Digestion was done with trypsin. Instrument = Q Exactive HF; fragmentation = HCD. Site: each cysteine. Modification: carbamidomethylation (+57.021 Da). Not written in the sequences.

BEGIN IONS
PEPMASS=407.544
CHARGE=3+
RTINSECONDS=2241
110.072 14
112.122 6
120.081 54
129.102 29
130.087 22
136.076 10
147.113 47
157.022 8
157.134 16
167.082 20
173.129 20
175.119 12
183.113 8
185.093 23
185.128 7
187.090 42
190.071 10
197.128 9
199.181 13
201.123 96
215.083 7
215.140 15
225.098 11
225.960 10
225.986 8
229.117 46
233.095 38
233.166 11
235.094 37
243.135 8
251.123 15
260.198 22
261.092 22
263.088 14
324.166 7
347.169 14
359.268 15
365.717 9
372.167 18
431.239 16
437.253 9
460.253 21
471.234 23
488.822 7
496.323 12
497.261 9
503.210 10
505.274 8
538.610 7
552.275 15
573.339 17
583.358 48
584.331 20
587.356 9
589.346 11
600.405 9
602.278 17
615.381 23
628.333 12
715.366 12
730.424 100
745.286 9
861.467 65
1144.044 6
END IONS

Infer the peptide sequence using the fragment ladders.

For the precursor at m/z 407.544 in charge state 3+, the neutral mass is 1219.610 Da.

y series, read from the C-terminus, starting from water plus a proton (19.018):
y1 147.113: +128.095 = K
y2 260.198: +113.085 = L/I
y3 359.268: +99.070 = V
y4 496.323: +137.055 = H
y5 583.358: +87.035 = S
y6 730.424: +147.066 = F
y7 861.467: +131.043 = M
Last y ion to MH+: 359.15 = an unread stretch

Combined: <359.15>MFSHVLK. These steps give only the mass of each gap. Any L could be I.

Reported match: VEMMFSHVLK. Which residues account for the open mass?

Gap 359.15 -> VEM (359.151)
Its calculated mass is 1219.609 Da, and the precursor gives 1219.610.

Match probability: 99%
Annotated peaks:
y1 147.113
y2 260.198
y3 359.268
y4 496.323
y5 583.358
y6 730.424
y6++ 365.717
y7 861.467
y7++ 431.239
b2 229.117
y1-H2O 129.102
y1-NH3 130.087
y9-H2O++ 552.275
a2 201.123
int(SH) 225.098
int(EM-CO) 233.095
int(MM-CO) 235.094
int(EM) 261.092
int(MM) 263.088
int(SHV) 324.166
int(FSH) 372.167
int(SHVL) 437.253
int(FSHV) 471.234
int(MFSH) 503.210
Imm-H 110.072
Imm-F 120.081